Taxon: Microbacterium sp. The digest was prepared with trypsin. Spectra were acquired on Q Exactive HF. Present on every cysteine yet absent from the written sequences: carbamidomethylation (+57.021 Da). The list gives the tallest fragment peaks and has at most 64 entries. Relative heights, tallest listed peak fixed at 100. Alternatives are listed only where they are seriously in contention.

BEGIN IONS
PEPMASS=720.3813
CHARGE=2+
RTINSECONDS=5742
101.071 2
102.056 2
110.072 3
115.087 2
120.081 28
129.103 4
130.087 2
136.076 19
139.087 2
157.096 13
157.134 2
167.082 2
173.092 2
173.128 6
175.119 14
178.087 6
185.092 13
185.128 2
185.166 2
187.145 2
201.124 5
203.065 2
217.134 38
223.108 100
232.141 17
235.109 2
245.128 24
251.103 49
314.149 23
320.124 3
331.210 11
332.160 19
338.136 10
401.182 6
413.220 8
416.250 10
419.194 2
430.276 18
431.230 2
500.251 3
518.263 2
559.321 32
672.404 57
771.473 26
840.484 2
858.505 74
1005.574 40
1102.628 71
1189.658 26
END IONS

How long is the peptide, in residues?
13 residues in total.

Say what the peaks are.
y1 175.119; y2 232.141; y3 331.210; y4 430.276; y5 559.321; y6 672.404; y7 771.473; y8 858.505; y9 1005.574; y10 1102.628; y11 1189.658; b2 251.103; b3 338.136; b3-H2O 320.124; a2 223.108; internal-VG-CO 129.103; internal-VG 157.096; internal-SP-H2O 167.082; internal-SP 185.092; internal-PF-CO 217.134; internal-FS 235.109; internal-PF 245.128; internal-SPF-H2O 314.149; internal-SPF 332.160; internal-SPFS 419.194; internal-PFSV 431.230; E immonium 102.056; F immonium 120.081; Y immonium 136.076

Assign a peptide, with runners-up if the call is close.
SYSPFSVLEVVGR
How sure: secure
Alternatives: none close

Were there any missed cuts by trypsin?
There are none.

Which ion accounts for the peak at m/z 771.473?
m/z 771.473 represents y7, namely the last 7 residues (VLEVVGR), charge 1+.

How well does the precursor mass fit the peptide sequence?
That is an error of +1.7 ppm, since the calculated m/z is 720.3801.